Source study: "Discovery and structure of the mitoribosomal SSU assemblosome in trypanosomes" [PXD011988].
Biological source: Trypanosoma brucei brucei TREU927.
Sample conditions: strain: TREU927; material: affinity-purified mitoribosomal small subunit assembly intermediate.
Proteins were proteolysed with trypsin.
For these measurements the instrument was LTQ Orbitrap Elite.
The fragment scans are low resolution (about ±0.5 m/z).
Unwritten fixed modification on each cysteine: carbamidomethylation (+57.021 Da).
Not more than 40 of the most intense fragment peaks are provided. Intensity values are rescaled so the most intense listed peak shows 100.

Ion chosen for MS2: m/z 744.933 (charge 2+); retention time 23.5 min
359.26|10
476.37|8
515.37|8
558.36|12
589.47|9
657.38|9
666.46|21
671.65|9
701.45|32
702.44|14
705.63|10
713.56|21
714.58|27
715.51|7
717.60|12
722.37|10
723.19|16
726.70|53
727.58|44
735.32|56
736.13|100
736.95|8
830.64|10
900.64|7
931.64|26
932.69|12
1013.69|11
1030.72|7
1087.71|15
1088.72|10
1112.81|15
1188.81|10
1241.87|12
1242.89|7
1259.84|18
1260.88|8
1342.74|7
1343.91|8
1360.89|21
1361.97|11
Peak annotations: [(359.26, "y3-H2O"), (476.37, "y4"), (558.36, "b6"), (589.47, "y5"), (717.60, "y6"), (736.13, "precursor-H2O++"), (830.64, "y7"), (900.64, "b9"), (931.64, "y8"), (932.69, "y8 isotope"), (1013.69, "b10"), (1030.72, "y9"), (1087.71, "y10"), (1088.72, "y10 isotope"), (1112.81, "b11"), (1188.81, "y11"), (1241.87, "b12"), (1259.84, "y12"), (1260.88, "y12 isotope"), (1343.91, "y13-NH3"), (1360.89, "y13"), (1361.97, "y13 isotope")]
Peptide call: KTATGVTLQLVETK (prob. 99%)
Modifications: none | Elemental formula: C65H117N17O22 | Calculated mass: 1487.8559 Da | Cleavages seen: 12 of 13 | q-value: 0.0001 | From protein: RESC1/2 CYTH-like domain-containing protein (28H13.250, Q586X1) | Position in protein: 410-423 | Taxon: Trypanosoma brucei | Order not shown by the fragments: T13-K14